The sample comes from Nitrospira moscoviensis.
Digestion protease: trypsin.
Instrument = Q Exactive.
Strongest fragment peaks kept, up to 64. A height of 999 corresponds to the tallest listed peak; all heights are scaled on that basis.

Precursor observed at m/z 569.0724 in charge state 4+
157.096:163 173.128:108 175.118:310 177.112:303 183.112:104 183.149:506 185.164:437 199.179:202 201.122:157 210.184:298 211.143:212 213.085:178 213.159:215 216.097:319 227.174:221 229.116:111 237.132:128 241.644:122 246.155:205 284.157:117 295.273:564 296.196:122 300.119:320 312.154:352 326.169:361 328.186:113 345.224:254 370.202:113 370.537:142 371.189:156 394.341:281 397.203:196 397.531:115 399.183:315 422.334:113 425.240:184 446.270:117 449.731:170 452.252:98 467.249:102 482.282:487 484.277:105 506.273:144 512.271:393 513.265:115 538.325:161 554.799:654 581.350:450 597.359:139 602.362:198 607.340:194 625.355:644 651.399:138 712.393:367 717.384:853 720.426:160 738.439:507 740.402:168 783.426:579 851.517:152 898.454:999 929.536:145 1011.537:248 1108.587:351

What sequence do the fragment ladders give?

The precursor is at m/z 569.0724, its charge is 4+, and its neutral mass is 2272.260 Da.

Reading from the C-terminal end, the y series starts at water plus a proton (19.018):
y1 175.118: +156.100 = R
y2 246.155: +71.037 = A
y3 345.224: +99.069 = V
y4 482.282: +137.058 = H
y5 581.350: +99.068 = V
y6 712.393: +131.043 = M
y7 783.426: +71.033 = A
y8 898.454: +115.028 = D
y9 1011.537: +113.083 = L/I
y10 1108.587: +97.050 = P
Final y -> MH+: 1164.68 = an unread stretch

b ions in order from the N-terminus, measured from a proton (1.007):
b? 300.119: +299.112 = an unread stretch
b? 399.183: +99.064 = V
b? 512.271: +113.088 = L/I
b? 625.355: +113.084 = L/I
b? 738.439: +113.084 = L/I
b? 851.517: +113.078 = L/I

Given the precursor mass, the b ion at 851.517 and the y ion at 1108.587 break bonds that are 314.17 apart: tentatively K + W, order unknown

Putting the steps together: [gap 299.112]VLLLL[gap 314.17]PLDAMVHVAR. This is not a full sequence. Read L as L or I.

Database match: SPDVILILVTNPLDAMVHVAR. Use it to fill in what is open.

SPD accounts for the 299.112 gap (calc. 299.112).
VTN accounts for the 314.17 gap (calc. 314.159).
The whole peptide comes to 2272.261 Da, against 2272.260 measured.

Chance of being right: 0.99
Peak labels: {"898.454": "y8", "554.799": "y10^2", "625.355": "b6", "783.426": "y7", "738.439": "b7", "183.149": "int(PL-CO)", "482.282": "y4", "581.350": "y5", "185.164": "int(VI-CO)", "512.271": "b5", "712.393": "y6", "326.169": "int(PLD)", "312.154": "int(PDV)", "1108.587": "y10", "300.119": "b3", "216.097": "int(TN)", "399.183": "b4", "175.118": "y1", "345.224": "y3", "1011.537": "y9", "227.174": "int(IL)", "213.159": "int(VI)", "211.143": "int(PL)", "246.155": "y2", "199.179": "int(IL-CO)", "607.340": "b6-H2O", "425.240": "int(PDVI)", "213.085": "int(PD)", "449.731": "y8^2", "157.096": "a2", "538.325": "int(PDVIL)", "720.426": "b7-H2O", "201.122": "int(VT)", "371.189": "a4", "851.517": "b8", "929.536": "y17-NH3^2", "506.273": "y9^2", "370.537": "y10^3 13C", "597.359": "a6", "237.132": "int(VH)", "241.644": "y4^2", "328.186": "int(DVI)", "370.202": "y10^3", "229.116": "int(LD)", "173.128": "int(VT-CO)", "484.277": "a5", "183.112": "int(VT-H2O)"}